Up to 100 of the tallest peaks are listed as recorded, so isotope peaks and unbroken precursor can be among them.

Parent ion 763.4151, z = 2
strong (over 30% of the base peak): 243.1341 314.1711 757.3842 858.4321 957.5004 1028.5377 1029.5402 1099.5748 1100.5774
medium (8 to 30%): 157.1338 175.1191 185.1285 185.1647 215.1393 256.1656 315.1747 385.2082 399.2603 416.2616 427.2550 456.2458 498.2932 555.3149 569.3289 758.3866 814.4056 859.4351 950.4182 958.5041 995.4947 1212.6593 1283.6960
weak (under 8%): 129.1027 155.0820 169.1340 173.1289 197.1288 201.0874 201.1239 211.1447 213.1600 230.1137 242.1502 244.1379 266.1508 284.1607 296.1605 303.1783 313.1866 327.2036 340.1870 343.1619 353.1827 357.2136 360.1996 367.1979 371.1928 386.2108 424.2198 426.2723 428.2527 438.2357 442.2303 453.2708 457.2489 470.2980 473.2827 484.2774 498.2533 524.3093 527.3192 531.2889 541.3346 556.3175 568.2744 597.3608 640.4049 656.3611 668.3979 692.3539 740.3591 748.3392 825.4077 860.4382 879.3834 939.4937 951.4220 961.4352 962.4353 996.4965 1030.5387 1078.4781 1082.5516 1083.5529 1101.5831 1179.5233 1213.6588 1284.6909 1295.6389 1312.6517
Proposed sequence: LEAIAAVTPEDIQR
Confidence: 99%
Lower-ranked matches: none close
Modified residues: none; Molecular formula: C66H112N18O23; Bond coverage: 11 of 13; Neutral mass: 1524.816 Da; Residues whose order the peaks leave open: L1-E2, P9-E10
What each peak is: 1099.5748 = y10; 314.1711 = b3; 858.4321 = y7; 1028.5377 = y9; 757.3842 = y6; 957.5004 = y8; 243.1341 = b2; 1100.5774 = y10 iso1; 1029.5402 = y9 iso1; 859.4351 = y7 iso1; 385.2082 = int EAIA; 958.5041 = y8 iso1; 758.3866 = y6 iso1; 215.1393 = a2; 399.2603 = a4; 256.1656 = int AIA; 416.2616 = y3; 1212.6593 = y11; 185.1285 = int AI; 1283.6960 = y12; 175.1191 = y1; 569.3289 = b6; 157.1338 = int AI-28; 315.1747 = b3 iso1; 427.2550 = b4; 498.2932 = b5; 327.2036 = int AIAA; 1082.5516 = y10-17; 1213.6588 = y11 iso1; 531.2889 = y4; 1083.5529 = y10-17 iso1; 386.2108 = int EAIA iso1; 1284.6909 = y12 iso1; 296.1605 = b3-18; 1101.5831 = y10 iso2; 201.0874 = int EA; 470.2980 = a5; 244.1379 = b2 iso1; 860.4382 = y7 iso2; 201.1239 = int VT; 668.3979 = b7; 541.3346 = a6; 740.3591 = y6-17; 242.1502 = int IQ; 1030.5387 = y9 iso2; 303.1783 = y2; 173.1289 = int VT-28; 939.4937 = y8-18; 640.4049 = a7
Likely also present: EIQAM[Oxidation]GPLQQTQAMC[Carbamidomethyl]DLANR/3 at m/z 764.36, with 360.1996 = y3; 371.1928 = b3; 442.2303 = b4; 473.2827 = y4; 748.3392 = y6; 879.3834 = y7; 950.4182 = y8; 1078.4781 = y9; 1179.5233 = y10

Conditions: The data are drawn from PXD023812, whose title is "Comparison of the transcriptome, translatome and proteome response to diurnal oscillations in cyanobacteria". Origin (species): Synechocystis sp. PCC 6803 substr. GT-I. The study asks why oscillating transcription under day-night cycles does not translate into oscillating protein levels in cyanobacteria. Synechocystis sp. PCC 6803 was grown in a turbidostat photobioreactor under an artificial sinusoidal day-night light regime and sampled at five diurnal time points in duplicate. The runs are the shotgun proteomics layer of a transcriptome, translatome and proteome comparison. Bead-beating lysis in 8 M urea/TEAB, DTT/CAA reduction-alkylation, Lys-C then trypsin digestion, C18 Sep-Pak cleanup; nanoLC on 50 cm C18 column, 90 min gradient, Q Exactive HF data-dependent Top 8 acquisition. Experimental condition: strain: PCC 6803 substrain GT-I; material: cells; medium: BG-11; setting: turbidostat photobioreactor, artificial day-night light regime, 7% CO2. Proteolytic enzyme: trypsin. These are HCD spectra acquired on Q Exactive HF.